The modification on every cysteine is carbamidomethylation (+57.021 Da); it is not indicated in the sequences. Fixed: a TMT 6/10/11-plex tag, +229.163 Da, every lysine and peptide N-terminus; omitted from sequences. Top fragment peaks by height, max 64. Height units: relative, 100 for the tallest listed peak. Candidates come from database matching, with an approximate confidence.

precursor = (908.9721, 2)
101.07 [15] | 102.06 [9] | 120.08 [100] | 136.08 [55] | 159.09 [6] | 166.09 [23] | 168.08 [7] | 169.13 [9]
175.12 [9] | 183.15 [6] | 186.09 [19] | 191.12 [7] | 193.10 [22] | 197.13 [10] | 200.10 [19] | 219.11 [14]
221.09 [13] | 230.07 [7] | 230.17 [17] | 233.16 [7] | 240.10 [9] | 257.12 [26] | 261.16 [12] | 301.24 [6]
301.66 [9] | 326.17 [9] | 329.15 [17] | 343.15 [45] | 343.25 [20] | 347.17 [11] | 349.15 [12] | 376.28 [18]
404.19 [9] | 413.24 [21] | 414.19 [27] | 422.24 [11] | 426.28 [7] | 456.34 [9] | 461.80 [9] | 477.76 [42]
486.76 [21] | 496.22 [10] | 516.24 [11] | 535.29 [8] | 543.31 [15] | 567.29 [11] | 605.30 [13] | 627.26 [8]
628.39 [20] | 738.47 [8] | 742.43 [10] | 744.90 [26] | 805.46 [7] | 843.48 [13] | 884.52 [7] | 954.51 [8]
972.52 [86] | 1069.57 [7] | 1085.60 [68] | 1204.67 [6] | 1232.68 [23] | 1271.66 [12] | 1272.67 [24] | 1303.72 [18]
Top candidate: IIGDNTELFAQGYF (confidence 0.99)
Chemical formula: C82[13C]4H126N17[15N]O25
Theoretical neutral mass: 1815.9246 Da
Error: +2.8 ppm
Matched intensity: 61%
Precursor neutral mass: 1815.930 Da
Specificity: one end was not made by the enzyme
Ion assignments:
- imm. Q, 101.07
- imm. E, 102.06
- imm. F, 120.08
- imm. Y, 136.08
- y_1+, 166.09
- QG internal, 186.09
- FA-CO internal, 191.12
- GY-CO internal, 193.10
- AQ internal, 200.10
- FA internal, 219.11
- GY internal, 221.09
- cleaved tag, 230.17
- LF-CO internal, 233.16
- AQG internal, 257.12
- LF internal, 261.16
- y_2+, 329.15
- b_1+, 343.25
- FAQ internal, 347.17
- QGY internal, 349.15
- FAQG internal, 404.19
- b_2+, 456.34
- y_4-H2O+, 496.22
- b_4+, 628.39
- b_5+, 742.43
- b_6+, 843.48
- b_7-H2O+, 954.51
- b_7+, 972.52
- b_8+, 1085.60
- a_9+, 1204.67
- b_9+, 1232.68
- b_10+, 1303.72

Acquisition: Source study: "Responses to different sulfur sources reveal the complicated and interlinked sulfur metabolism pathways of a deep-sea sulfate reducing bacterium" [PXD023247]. The material is from Oceanidesulfovibrio marinus. Experimental condition: run type: fraction series; strain: CS1; material: cells. The digesting enzyme was trypsin. MS/MS on Q Exactive Plus, fragmentation by HCD.